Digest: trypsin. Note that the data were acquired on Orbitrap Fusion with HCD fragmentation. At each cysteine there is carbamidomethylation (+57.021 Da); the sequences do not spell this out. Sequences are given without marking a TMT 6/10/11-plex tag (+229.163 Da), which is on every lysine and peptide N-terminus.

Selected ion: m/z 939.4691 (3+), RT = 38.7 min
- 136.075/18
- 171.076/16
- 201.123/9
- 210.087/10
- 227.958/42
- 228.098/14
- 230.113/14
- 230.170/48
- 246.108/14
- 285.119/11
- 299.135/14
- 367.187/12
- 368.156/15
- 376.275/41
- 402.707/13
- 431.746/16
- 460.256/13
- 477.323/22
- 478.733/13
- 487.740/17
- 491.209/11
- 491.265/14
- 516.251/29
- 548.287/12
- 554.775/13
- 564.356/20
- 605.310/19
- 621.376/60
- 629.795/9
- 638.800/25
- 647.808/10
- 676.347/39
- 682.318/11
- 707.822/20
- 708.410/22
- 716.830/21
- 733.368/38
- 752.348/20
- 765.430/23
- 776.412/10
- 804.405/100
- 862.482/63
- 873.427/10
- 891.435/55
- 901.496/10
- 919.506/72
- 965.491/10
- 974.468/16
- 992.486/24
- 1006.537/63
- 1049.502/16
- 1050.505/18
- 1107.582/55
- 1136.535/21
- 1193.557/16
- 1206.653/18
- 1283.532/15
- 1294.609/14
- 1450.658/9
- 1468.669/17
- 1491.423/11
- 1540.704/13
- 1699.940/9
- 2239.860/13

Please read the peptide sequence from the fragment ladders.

The uncharged mass of the precursor at m/z 939.4691 (3+) is 2815.385 Da.

y series from the C-terminal end, starting value H2O + H+ (19.018):
y1 376.275: +357.257 = K(+229.16)
y2 477.323: +101.048 = T
y3 564.356: +87.033 = S
y4 621.376: +57.020 = G
y5 708.410: +87.034 = S
y6 765.430: +57.020 = G
y7 862.482: +97.052 = P
y8 919.506: +57.024 = G
y9 1006.537: +87.031 = S
y10 1107.582: +101.045 = T
y11 1206.653: +99.071 = V
Remaining mass between the last y ion and MH+: 1609.74 = an unresolved gap

The b ions, taken from the N-terminus, build up from a proton (1.007):
b? 491.265: +490.258 = a gap (could be C(+57.02) + T, or F + N, or M(+15.99) + N, after taking off the terminal +229.16, in either order)
b? 548.287: +57.022 = G
b? 605.310: +57.023 = G
b? 676.347: +71.037 = A
b? 733.368: +57.021 = G
b? 804.405: +71.037 = A
b? 891.435: +87.030 = S
b? 992.486: +101.051 = T
b? 1049.502: +57.016 = G
b? 1136.535: +87.033 = S
b? 1193.557: +57.022 = G
b? 1294.609: +101.052 = T
b? 1468.669: +174.060 = a mass that would fit S + S

Between the cleavages of b 1468.669 and y 1206.653, by the precursor mass: 142.08 = a mass that would fit A + A

So far the sequence reads [490.258 Da]GGAGASTGSGT[174.060 Da][142.08 Da]VTSGPGSGSTK, with masses in place of the unread parts.

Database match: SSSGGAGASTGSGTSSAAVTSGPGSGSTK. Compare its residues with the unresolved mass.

Gap 490.258 -> (+229.16)-SSS (490.259)
Gap 174.060 -> SS (174.064)
Gap 142.08 -> AA (142.074)
Its calculated mass is 2815.384 Da, and the precursor gives 2815.385.

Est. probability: 0.99
Peak assignments: int VT 201.123 | int STG-H2O 228.098 | int SAA 230.113 | whole tag 230.170 | int STG 246.108 | int SGPG 299.135 | y1 376.275 | y7^2 431.746 | y8^2 460.256 | y2 477.323 | b3 491.265 | b4 548.287 | y3 564.356 | b5 605.310 | y4 621.376 | b6 676.347 | y5 708.410 | b7 733.368 | y6 765.430 | a8 776.412 | b8 804.405 | y7 862.482 | b9-H2O 873.427 | b9 891.435 | y8-H2O 901.496 | y8 919.506 | b10-H2O 974.468 | b10 992.486 | y9 1006.537 | b11 1049.502 | b11 M+1 1050.505 | y10 1107.582 | b12 1136.535 | b13 1193.557 | y11 1206.653 | b14 1294.609 | b16-H2O 1450.658 | b16 1468.669